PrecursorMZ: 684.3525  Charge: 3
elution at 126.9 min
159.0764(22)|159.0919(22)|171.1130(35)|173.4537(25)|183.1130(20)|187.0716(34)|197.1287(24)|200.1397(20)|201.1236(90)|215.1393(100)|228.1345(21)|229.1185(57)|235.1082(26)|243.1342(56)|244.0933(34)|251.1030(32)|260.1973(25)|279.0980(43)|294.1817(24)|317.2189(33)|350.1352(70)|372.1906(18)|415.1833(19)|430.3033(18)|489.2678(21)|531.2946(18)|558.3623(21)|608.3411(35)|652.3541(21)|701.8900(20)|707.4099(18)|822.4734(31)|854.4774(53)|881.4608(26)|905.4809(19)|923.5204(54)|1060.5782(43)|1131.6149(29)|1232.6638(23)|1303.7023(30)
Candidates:
  ADIDYAVATAHTTYGALGIK (very high, 99%)
PTMs: none; Intensity explained: 37%; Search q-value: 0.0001; Neutral mass: 2050.036 Da
Explained peaks:
159.0764(22) (a2)|159.0919(22) (unknown)|171.1130(35) (unknown)|173.4537(25) (unknown)|183.1130(20) (unknown)|187.0716(34) (b2)|197.1287(24) (unknown)|200.1397(20) (unknown)|201.1236(90) (unknown)|215.1393(100) (unknown)|228.1345(21) (unknown)|229.1185(57) (unknown)|235.1082(26) (unknown)|243.1342(56) (unknown)|244.0933(34) (unknown)|251.1030(32) (unknown)|260.1973(25) (y2)|279.0980(43) (unknown)|294.1817(24) (unknown)|317.2189(33) (y3)|350.1352(70) (int DYA)|372.1906(18) (unknown)|415.1833(19) (b4)|430.3033(18) (y4)|489.2678(21) (unknown)|531.2946(18) (unknown)|558.3623(21) (y6)|608.3411(35) (unknown)|652.3541(21) (y13++)|701.8900(20) (y14++)|707.4099(18) (unknown)|822.4734(31) (y8)|854.4774(53) (unknown)|881.4608(26) (unknown)|905.4809(19) (unknown)|923.5204(54) (y9)|1060.5782(43) (y10)|1131.6149(29) (y11)|1232.6638(23) (y12)|1303.7023(30) (y13)

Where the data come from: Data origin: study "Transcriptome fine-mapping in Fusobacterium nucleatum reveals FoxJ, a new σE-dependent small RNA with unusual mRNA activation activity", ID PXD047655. Sample species: Fusobacterium nucleatum subsp. nucleatum ATCC 23726. The sample: strain: ATCC 23726; material: cells; genome: NZ_CP028109.1. The sample was digested using trypsin. Precursors were fragmented using HCD; instrument: Orbitrap Fusion.